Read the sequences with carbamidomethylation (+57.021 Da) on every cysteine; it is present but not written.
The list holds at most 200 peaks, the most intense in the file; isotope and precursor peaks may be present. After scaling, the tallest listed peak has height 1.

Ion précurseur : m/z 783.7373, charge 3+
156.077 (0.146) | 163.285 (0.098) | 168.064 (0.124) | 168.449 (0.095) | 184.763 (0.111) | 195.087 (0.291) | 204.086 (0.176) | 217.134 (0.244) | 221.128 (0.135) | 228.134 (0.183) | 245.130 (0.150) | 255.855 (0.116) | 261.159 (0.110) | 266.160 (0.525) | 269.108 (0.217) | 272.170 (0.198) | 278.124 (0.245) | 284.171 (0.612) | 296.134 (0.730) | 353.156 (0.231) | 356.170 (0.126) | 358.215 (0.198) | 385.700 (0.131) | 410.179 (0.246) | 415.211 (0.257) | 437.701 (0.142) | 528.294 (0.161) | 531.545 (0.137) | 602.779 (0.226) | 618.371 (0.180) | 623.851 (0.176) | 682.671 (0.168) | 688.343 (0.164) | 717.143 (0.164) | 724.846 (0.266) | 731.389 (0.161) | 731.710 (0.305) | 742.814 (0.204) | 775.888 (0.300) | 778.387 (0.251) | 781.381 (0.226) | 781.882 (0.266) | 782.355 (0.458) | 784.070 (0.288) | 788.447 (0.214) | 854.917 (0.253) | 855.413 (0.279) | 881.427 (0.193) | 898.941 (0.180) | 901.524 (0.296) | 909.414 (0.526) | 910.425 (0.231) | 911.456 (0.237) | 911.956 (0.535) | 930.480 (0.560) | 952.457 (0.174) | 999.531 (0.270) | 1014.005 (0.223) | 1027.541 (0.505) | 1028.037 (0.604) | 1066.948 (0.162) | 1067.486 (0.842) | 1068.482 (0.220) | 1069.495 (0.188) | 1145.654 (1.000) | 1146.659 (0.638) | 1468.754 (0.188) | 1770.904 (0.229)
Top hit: TGHGGPQFVADHPFLFLIMHK, 0.99
Theoretical neutral mass: 2348.1888 Da | Explained intensity: 59% | Protein: Plasminogen activator inhibitor 2 (SERPINB2, P05120) | Protein positions: 381-401 | Taxon: Homo sapiens | Precursor neutral mass: 2348.190 Da | Residues the ladder does not order: T1-H3, P6-V9, P13-F14, H20-K21
Annotation:
internal GH	195.087
internal PF-CO	217.134
internal PF	245.130
internal FL	261.159
y(2)-H2O	266.160
internal MH	269.108
b(3)-H2O	278.124
y(2)	284.171
b(3)	296.134
b(4)	353.156
internal PFL	358.215
b(5)	410.179
y(3)	415.211
y(4)	528.294
b(12)++	602.779
b(14)++	724.846
b(15)++	781.381
b(15)++ M+1	781.882
y(6)	788.447
b(16)++	854.917
b(16)++ M+1	855.413
b(9)	881.427
y(7)	901.524
b(17)++	911.456
b(10)	952.457
y(18)++	1027.541
y(18)++ M+1	1028.037
b(11)	1067.486
b(11) M+1	1068.482
b(11) M+2	1069.495
y(9)	1145.654
y(9) M+1	1146.659
y(12)	1468.754

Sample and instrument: Species: Homo sapiens. Proteins were subjected to digestion with trypsin. Acquired with HCD fragmentation.